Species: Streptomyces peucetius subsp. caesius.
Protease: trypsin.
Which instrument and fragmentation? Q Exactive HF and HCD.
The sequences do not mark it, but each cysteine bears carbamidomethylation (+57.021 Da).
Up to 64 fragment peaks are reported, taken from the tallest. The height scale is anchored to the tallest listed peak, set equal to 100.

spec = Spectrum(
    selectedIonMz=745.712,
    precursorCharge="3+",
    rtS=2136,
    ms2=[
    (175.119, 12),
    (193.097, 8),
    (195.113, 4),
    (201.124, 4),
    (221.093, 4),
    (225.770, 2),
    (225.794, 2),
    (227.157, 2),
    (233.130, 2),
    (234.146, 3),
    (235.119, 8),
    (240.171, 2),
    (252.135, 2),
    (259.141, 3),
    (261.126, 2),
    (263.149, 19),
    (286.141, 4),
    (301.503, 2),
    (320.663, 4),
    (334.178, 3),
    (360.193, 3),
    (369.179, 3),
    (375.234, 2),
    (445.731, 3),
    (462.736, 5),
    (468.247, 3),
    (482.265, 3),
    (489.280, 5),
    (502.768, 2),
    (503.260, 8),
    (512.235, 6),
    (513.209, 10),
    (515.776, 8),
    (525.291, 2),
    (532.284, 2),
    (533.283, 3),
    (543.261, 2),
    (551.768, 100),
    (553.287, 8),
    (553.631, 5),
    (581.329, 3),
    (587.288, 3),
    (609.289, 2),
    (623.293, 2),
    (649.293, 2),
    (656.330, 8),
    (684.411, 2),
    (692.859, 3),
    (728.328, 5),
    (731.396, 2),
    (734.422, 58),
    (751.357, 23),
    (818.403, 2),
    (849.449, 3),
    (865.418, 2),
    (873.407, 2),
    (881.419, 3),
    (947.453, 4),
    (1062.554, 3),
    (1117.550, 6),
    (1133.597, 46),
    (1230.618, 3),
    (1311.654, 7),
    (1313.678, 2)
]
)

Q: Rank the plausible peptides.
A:
* GYIEDRRPN(deam)ANVDPYVVTR [confident, 98%]

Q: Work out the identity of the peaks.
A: 175.119 (y1) | 375.234 (y3) | 734.422 (y6) | 849.449 (y7) | 1062.554 (y9) | 1133.597 (y10) | 221.093 (b2) | 334.178 (b3) | 445.731 (b7^2+) | 551.768 (b9^2+) | 587.288 (b10^2+) | 751.357 (b13^2+) | 881.419 (b15^2+) | 259.141 (y2-NH3) | 1230.618 (y11-H2O) | 543.261 (b9-NH3^2+) | 193.097 (a2) | 201.124 (internal VT) | 233.130 (internal PY-CO) | 261.126 (internal PY) | 360.193 (internal PYV) | 525.291 (internal DRRP)

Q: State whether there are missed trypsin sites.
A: 1 (after R6).